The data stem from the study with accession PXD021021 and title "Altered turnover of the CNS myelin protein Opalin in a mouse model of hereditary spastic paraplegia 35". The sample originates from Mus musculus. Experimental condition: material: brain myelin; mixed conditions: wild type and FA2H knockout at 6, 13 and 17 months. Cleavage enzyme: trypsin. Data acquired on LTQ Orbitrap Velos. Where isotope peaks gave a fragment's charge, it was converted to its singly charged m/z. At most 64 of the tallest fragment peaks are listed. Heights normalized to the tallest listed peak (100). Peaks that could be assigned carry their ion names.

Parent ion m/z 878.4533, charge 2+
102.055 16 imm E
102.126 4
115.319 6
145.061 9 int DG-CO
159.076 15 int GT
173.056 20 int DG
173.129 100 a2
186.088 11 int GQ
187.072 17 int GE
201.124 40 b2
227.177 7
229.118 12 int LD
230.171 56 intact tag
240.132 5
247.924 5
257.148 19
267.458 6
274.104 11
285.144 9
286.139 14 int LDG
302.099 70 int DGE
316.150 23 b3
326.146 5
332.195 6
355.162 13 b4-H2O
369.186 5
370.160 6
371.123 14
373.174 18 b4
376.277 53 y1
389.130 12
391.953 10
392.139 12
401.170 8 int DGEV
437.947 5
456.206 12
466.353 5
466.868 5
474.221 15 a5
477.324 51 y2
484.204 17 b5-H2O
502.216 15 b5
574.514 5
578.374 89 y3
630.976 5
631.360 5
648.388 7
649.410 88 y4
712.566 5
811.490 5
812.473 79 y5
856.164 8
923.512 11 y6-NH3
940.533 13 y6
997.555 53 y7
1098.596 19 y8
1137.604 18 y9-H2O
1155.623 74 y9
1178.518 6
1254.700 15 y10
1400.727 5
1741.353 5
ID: SLDGEVGTGQYATTK[TMT6plex], probability 0.99
Measured neutral mass: 1754.892 Da